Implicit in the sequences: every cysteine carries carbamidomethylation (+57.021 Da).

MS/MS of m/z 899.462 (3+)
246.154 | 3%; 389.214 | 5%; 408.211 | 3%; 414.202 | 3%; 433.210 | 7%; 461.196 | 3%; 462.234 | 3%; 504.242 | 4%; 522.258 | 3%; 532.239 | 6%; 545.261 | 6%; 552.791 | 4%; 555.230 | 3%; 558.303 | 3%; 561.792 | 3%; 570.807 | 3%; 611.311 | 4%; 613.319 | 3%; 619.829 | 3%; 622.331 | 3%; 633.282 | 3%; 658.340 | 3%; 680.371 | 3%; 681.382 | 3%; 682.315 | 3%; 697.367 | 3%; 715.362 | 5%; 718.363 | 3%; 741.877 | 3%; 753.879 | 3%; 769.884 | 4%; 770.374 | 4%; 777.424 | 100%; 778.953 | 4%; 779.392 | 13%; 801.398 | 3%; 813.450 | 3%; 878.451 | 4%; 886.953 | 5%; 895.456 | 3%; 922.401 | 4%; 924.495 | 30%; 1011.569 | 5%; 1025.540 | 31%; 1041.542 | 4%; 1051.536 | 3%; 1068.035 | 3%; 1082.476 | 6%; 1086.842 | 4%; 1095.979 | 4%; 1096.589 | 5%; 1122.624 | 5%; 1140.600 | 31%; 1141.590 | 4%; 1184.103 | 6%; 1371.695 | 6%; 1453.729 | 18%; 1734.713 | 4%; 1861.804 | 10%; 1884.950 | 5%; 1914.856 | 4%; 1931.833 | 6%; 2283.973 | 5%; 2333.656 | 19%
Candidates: {"ETVTQRPGATVPTDFATFPSSAFLR": "90%"}
Molecular formula: C121H186N32O38; Calculated mass: 2695.3606 Da; Share of listed intensity explained: 61%; Protein: Dynactin subunit 1 (Dctn1, O08788); Position in protein: 1212-1236; Observed mass: 2695.364 Da
Assigned peaks:
  680.37 y_6
  777.42 y_7
  389.21 y_7++
  924.50 y_8
  1025.54 y_9
  1096.59 y_10
  622.33 y_11++
  1884.95 y_18
  1184.10 y_22++
  715.36 b_6
  1041.54 b_10
  1140.60 b_11
  570.81 b_11++
  1453.73 b_14
  886.95 b_17++
  613.32 y_11-H2O++
  769.88 y_14-H2O++
  770.37 y_14-NH3++
  697.37 b_6-H2O
  462.23 b_9-NH3++
  561.79 b_11-H2O++
  718.36 b_14-H2O++
  433.21 int(TFPS)
  532.24 int(PTDFA)

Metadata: The biological material was derived from Mus musculus. Conditions of this sample: material: sperm from caudal epididymis; time: 8 weeks old; multiplexed genotypes: Tmem232 knockout and wild type. The digesting enzyme was trypsin. The instrument used was timsTOF Pro. These are deconvoluted peaks, so an ion of higher charge, the precursor included, can appear at its 1+ m/z.